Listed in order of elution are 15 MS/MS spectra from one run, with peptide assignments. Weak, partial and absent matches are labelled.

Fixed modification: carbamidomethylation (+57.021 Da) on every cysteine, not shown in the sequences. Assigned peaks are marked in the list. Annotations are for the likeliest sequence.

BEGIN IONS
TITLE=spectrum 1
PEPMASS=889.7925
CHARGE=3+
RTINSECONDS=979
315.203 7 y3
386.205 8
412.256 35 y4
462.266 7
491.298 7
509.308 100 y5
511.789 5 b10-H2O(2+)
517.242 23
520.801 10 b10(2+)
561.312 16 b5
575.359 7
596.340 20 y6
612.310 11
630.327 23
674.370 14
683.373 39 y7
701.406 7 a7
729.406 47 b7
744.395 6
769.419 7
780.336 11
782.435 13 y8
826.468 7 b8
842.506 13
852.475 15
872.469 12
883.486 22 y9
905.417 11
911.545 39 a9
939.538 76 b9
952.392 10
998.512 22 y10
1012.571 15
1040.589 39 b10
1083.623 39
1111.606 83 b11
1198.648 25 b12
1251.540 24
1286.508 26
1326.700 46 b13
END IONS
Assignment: VAFSRPAPITASQNNNDTVSSPPPAK via the M+1 peak, probability 85%; alternatively VAFSRPAPITASQNNN(+0.98)DTVSSPPPAK, probability 5%
Deamidation and a 13C precursor both add about 1 Da.

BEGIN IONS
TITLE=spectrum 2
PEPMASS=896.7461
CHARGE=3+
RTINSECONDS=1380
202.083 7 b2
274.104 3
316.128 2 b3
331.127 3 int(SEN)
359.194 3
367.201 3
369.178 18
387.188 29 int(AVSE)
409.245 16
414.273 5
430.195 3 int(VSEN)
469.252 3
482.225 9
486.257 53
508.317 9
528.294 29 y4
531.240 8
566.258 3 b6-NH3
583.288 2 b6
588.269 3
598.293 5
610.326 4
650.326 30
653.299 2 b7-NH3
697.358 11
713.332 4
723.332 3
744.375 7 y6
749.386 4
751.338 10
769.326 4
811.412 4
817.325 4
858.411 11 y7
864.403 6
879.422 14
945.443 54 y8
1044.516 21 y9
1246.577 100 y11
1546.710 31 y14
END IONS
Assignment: NSNPAVSENVESNVSDVSNSEPHFK via the M+1 peak, probability 85%; alternatively NSNPAVSEN(+0.98)VESNVSDVSNSEPHFK, probability 5%
Deamidation and a 13C precursor both add about 1 Da.

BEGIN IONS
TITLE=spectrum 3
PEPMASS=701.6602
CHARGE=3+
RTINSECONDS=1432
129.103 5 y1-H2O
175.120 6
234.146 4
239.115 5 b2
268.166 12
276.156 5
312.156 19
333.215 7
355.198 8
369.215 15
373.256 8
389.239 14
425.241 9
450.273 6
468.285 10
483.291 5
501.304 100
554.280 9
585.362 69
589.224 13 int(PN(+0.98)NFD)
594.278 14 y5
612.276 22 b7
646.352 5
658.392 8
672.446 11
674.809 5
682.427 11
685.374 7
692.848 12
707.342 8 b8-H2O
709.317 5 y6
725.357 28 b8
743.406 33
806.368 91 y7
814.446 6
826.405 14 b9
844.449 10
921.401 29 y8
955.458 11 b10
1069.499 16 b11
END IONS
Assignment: THASASGLTENLDPN(+0.98)NFDAK, probability 50%; alternatively THASASGLTENLDPNN(+0.98)FDAK, probability 45%
The fragments leave the site open.

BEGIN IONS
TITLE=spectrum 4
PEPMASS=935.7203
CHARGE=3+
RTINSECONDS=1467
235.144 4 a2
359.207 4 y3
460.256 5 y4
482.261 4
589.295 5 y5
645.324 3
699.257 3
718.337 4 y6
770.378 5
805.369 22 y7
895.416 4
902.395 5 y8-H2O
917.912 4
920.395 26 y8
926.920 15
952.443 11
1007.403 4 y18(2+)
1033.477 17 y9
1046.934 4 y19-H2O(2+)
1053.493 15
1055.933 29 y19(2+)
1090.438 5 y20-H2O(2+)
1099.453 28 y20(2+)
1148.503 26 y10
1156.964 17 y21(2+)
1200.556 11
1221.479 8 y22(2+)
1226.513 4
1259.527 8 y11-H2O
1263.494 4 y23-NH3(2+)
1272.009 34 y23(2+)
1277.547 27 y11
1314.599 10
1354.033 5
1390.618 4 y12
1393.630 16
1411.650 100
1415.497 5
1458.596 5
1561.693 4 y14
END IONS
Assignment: VYTEDSPGDEEGNIEDLDSEETPSR with a sodium ion in place of a proton (+21.982 Da); the site is not settled, probability 90%

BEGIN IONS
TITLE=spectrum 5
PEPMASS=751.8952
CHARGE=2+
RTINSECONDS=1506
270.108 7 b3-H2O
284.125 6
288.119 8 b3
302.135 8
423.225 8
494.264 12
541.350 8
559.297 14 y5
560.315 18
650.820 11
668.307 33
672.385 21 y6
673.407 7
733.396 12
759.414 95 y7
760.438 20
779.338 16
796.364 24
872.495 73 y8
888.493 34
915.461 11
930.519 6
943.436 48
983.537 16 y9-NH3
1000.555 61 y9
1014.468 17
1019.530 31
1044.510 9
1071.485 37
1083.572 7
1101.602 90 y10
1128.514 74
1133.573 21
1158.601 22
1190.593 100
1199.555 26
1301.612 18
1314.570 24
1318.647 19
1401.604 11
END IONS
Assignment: GETLTQLSINAAQR via the M+1 peak, probability 99%

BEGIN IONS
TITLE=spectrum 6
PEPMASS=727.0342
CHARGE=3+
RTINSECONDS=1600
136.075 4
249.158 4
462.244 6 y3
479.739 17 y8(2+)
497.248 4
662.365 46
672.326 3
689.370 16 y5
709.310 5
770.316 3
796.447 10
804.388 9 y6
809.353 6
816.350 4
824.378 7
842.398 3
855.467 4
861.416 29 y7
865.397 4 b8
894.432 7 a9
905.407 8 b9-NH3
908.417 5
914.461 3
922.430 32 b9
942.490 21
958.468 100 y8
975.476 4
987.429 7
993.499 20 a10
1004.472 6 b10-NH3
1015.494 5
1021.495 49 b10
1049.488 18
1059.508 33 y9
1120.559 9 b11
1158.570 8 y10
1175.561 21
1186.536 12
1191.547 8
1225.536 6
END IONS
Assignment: ILANHSNN(+0.98)GVVTPGDNIWTR, probability 50%; alternatively ILAN(+0.98)HSNNGVVTPGDNIWTR, probability 20%; alternatively ILANHSN(+0.98)NGVVTPGDNIWTR, probability 15%
The fragments leave the site open.

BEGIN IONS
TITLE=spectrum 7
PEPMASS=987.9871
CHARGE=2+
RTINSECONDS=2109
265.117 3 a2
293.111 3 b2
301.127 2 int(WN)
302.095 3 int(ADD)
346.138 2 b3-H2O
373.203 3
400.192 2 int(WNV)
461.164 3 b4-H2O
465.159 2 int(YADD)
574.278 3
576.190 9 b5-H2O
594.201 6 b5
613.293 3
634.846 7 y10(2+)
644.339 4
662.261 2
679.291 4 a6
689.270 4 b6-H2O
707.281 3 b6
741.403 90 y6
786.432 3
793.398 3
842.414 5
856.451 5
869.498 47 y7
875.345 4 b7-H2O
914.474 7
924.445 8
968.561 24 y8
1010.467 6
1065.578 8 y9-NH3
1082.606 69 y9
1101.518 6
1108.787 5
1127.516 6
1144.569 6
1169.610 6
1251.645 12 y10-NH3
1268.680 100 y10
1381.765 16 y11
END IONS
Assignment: EYADDIWNVKPCR(+14.02)PVV, probability 35%

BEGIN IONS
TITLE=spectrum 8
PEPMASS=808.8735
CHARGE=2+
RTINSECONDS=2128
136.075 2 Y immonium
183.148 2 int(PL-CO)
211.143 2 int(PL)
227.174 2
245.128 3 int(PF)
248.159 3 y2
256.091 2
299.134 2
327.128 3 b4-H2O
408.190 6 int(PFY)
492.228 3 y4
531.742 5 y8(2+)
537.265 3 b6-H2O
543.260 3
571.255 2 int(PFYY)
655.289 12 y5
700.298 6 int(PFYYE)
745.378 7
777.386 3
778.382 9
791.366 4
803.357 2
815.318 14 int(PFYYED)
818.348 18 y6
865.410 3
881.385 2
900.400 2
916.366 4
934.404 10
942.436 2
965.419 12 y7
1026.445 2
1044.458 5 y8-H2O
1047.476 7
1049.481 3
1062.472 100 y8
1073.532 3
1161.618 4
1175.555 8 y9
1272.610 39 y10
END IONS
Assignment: AN(+0.98)GTPLPFYYEDTK, probability 95%

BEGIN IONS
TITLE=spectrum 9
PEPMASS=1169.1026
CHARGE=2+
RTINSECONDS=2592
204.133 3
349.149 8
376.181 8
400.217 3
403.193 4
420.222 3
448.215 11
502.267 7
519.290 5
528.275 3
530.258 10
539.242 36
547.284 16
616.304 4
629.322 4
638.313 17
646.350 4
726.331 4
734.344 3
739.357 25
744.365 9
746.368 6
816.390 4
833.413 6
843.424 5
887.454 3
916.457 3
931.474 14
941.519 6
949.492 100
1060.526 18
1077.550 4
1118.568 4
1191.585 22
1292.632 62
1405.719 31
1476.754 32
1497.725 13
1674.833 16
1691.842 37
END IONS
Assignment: not identified

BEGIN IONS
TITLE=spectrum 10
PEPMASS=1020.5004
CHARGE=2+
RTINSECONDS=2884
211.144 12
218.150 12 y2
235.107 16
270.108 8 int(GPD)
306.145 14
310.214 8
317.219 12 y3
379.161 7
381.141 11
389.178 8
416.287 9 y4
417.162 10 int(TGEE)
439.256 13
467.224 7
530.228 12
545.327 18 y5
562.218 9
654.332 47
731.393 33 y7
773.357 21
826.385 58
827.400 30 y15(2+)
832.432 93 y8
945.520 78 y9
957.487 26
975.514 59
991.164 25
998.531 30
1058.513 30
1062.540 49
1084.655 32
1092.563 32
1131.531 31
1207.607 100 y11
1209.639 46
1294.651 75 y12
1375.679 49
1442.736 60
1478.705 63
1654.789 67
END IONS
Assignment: LSQGPDFSDFLTGEEVVAK via the M+1 peak, probability 95%

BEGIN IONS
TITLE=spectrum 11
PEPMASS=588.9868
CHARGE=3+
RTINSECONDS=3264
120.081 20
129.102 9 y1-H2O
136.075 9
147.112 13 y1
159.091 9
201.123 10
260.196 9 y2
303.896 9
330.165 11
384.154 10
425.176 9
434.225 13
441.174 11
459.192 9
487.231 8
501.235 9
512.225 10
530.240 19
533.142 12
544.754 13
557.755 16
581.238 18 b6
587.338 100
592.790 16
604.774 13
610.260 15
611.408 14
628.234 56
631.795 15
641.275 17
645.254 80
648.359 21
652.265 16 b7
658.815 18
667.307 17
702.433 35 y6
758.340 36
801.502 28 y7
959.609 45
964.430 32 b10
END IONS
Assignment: AN(+0.98)GAEHALAQVSELLLK, probability 85%

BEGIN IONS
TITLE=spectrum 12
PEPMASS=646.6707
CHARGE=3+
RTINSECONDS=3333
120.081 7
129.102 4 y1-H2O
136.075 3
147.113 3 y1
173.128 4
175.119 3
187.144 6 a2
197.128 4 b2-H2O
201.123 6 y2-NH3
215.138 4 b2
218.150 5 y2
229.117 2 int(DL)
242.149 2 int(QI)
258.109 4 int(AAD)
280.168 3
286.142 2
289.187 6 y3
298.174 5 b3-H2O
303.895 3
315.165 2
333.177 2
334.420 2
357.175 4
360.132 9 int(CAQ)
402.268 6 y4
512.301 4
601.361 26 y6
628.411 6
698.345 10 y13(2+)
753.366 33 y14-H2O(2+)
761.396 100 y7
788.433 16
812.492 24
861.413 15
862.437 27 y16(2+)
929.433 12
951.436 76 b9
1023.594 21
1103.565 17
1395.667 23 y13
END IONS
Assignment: ITTVQEAADLICAQIAAK with a sodium ion in place of a proton (+21.982 Da); the site is not settled, probability 90%

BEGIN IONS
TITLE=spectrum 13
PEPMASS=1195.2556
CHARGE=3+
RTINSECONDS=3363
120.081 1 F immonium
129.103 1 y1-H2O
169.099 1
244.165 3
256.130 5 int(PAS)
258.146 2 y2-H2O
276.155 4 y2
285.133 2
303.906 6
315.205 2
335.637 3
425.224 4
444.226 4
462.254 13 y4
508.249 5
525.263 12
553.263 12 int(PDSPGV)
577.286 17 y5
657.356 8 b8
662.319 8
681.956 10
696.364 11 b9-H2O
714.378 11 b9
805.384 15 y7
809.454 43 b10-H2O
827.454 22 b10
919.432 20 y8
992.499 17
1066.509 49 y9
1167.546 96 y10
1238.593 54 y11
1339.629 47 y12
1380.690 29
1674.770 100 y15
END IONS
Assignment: AGSGVATLGLPDSPGVPASTTASTFTATFNDLDSVEK via the M+2 peak, probability 90%

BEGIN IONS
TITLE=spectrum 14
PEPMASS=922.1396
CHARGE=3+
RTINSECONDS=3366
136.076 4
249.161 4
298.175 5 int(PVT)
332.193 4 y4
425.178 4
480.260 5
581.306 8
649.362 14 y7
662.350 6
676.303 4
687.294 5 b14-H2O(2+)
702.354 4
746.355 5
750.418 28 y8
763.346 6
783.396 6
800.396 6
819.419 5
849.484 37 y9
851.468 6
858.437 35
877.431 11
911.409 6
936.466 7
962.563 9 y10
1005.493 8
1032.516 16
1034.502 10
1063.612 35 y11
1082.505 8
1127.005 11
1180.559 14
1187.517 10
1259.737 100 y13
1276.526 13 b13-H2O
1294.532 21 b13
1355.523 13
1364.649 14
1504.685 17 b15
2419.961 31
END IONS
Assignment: ESDSSAQGSDKTTPIPVTIVTGFLGAGK via the M+1 peak, probability 90%

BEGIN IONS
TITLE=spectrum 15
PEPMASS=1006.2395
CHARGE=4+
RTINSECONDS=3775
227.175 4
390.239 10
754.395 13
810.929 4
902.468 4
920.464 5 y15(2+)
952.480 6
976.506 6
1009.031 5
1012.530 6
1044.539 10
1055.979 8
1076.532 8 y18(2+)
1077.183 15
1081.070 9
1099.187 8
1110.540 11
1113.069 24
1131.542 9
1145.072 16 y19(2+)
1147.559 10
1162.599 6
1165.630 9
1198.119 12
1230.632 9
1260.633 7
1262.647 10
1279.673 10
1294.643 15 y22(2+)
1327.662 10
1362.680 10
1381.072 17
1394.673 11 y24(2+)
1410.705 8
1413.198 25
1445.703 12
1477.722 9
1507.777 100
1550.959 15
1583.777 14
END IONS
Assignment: SQGWGIVEFETAEEAVHAIQTM(+31.99)NGQMFMNRPLLVR, probability 15%; alternatively SQGWGIVEFETAEEAVHAIQTMNGQM(+31.99)FMNRPLLVR, probability 10%; alternatively SQGWGIVEFETAEEAVHAIQTMNGQMFM(+31.99)NRPLLVR, probability 10%
The fragments leave the site open.

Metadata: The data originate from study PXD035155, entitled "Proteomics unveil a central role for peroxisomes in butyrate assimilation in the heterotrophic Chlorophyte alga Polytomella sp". In terms of species, the sample is from Polytomella sp. SAG 198.80. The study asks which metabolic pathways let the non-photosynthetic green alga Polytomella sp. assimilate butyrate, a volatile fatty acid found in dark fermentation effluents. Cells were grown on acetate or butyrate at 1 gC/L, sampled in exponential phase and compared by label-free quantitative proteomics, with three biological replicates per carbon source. Sample details: strain: SAG 198.80; material: cells; medium: HAP medium with acetate (1 gC/L); time: exponential growth phase. enzyme=trypsin. Instrument = Q Exactive HF.